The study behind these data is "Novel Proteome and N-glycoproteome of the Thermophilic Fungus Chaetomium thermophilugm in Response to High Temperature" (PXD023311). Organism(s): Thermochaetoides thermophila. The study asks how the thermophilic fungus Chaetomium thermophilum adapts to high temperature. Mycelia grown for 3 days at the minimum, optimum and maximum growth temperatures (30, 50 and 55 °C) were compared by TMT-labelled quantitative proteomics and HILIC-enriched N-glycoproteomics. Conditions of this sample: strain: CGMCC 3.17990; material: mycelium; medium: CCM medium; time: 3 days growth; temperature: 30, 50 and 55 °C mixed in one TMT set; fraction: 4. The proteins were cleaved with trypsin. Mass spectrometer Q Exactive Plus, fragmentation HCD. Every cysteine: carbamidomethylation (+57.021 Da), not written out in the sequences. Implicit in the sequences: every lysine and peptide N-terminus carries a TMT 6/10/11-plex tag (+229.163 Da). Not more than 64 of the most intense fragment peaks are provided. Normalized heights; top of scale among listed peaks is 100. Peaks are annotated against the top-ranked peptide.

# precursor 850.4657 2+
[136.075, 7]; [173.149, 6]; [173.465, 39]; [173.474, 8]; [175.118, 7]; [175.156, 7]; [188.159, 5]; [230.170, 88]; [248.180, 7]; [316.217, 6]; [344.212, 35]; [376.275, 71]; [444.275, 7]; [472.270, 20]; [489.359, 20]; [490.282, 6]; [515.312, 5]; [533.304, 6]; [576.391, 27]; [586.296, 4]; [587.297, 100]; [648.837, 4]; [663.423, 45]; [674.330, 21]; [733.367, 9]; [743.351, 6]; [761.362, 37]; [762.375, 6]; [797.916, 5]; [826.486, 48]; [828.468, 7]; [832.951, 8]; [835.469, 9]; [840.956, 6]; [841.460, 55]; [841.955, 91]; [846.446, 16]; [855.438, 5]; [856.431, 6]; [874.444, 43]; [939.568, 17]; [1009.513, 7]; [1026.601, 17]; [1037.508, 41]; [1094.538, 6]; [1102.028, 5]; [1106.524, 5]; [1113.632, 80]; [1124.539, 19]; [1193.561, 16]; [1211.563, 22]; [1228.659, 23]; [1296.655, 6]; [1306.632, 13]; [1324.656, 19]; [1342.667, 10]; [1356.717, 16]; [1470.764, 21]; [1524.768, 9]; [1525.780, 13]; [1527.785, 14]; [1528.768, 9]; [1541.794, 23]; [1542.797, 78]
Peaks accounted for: y1 376.275 | y2 489.359 | y3 576.391 | y4 663.423 | y5 826.486 | y6 939.568 | y7 1026.601 | y8 1113.632 | y9 1228.659 | y10 1356.717 | b1 344.212 | b2 472.270 | b3 587.297 | b4 674.330 | b5 761.362 | b6 874.444 | b7 1037.508 | b8 1124.539 | b9 1211.563 | b10 1324.656 | b5-H2O 743.351 | b6-H2O 856.431 | b8-H2O 1106.524 | b9-H2O 1193.561 | a1 316.217 | a2 444.275 | a5 733.367 | a6 846.446 | a7 1009.513 | a10 1296.655 | precursor-H2O^2+ 841.460 | precursor-NH3^2+ 841.955 | Y immonium 136.075 | whole tag 230.170
Best hit: NQDSSLYSSIK - near certain, 99%
PTMs: only the fixed ones | Calculated monoisotopic mass: 1698.9194 Da | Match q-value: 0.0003 | From protein: Mitochondrial inner membrane protein oxa1-like protein (CTHT_0069130, G0SH89) | Precursor neutral mass: 1698.917 Da | Order not shown by the fragments: none